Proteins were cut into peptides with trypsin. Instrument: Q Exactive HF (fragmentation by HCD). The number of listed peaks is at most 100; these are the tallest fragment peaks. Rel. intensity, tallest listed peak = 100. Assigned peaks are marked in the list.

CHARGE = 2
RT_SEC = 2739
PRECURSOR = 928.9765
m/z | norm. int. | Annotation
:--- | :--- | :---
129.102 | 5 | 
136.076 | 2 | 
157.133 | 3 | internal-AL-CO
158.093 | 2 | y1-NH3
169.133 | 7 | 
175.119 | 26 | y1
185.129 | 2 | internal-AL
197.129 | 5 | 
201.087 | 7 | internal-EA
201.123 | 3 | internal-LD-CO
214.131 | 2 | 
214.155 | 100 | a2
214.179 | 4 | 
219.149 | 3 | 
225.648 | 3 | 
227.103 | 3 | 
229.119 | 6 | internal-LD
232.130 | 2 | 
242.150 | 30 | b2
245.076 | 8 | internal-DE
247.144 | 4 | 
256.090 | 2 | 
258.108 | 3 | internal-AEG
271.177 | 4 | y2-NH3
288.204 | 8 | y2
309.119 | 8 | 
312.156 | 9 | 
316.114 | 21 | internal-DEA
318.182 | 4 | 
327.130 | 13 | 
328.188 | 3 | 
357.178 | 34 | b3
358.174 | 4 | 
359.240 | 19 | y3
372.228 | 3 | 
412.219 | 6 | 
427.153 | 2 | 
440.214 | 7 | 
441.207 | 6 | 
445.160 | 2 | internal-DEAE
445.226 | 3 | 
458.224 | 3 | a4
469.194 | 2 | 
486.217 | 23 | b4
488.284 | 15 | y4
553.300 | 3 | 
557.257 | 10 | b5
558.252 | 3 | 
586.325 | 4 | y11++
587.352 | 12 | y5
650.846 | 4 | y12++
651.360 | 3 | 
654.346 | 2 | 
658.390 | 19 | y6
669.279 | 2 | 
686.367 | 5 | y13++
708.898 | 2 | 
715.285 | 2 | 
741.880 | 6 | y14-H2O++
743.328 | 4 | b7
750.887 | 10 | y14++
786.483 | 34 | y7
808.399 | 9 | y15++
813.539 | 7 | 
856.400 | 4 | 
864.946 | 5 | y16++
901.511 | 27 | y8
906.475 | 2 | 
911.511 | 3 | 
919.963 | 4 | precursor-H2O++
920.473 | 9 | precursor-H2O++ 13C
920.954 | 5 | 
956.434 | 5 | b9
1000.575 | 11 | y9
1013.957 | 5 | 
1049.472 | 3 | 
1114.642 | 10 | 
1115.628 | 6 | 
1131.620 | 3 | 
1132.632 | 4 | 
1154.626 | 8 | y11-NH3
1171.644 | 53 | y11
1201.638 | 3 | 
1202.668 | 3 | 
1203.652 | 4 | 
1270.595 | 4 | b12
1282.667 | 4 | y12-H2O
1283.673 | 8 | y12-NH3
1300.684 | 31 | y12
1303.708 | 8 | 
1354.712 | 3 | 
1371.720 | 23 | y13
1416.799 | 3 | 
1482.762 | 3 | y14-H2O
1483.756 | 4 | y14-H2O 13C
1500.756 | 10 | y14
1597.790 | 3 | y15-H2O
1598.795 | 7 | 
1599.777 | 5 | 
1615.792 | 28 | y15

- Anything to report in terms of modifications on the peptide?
  Yes, namely carbamidomethylation on the N-terminus.

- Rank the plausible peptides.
  (+57.02)-ALDEAEGNVDKAVEALR, very likely

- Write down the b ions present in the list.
  b2, b3, b4, b5, b7, b9 and b12.

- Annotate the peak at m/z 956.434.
  The signal at m/z 956.434 corresponds to b9, namely the first 9 residues (ALDEAEGNV), charge 1+.

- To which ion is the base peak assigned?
  m/z 214.155 is labelled a2, which refers to the first 2 residues (AL), charge 1+, minus CO.